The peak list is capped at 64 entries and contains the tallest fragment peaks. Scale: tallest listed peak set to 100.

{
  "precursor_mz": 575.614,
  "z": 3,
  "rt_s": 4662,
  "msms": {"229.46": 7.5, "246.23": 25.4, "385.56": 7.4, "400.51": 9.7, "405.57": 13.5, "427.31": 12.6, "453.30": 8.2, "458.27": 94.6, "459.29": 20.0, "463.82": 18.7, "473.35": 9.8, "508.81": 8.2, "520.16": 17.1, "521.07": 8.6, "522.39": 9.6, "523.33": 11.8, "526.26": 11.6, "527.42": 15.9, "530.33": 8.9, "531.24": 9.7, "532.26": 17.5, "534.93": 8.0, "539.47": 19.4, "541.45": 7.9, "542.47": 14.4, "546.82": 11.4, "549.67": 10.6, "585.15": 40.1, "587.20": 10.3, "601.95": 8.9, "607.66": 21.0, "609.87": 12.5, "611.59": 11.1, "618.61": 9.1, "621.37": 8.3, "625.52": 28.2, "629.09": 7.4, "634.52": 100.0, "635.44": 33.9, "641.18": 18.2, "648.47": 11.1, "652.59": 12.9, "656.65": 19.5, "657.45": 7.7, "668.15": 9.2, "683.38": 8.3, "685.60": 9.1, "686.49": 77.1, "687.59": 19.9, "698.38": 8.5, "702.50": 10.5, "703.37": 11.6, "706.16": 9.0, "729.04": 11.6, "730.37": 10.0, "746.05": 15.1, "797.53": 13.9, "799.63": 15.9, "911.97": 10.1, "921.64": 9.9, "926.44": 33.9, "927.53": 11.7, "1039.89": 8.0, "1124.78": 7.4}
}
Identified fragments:
y2 246.23
y4 458.27
y6 686.49
y7 799.63
y7^2 400.51
y14^2 729.04
y15^3 532.26
b6 641.18
b7 698.38
b9 926.44
b9^2 463.82
b10^2 520.16
b11^2 585.15
b12^2 634.52
y11-NH3 1124.78
b12-H2O^2 625.52
b8 or y15^2 797.53
y4 isotope 459.29
y6 isotope 687.59
b9 isotope 927.53
Proposed peptide: MHVSEGGVEIEVPDAR, 99%
Share of listed intensity explained: 54%; Bond coverage: 9 of 15; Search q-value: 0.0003

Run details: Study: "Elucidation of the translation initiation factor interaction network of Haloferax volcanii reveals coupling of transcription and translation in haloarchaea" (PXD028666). Sampled organism(s): Haloferax volcanii. The sample: material: cytoplasmic extract, nickel affinity eluate; extract: His6-tag co-affinity isolation, tryptic digest. enzyme=trypsin. Which instrument and fragmentation? LTQ Orbitrap Velos and CID. Fragment masses are of low resolution, good to about 0.5 m/z.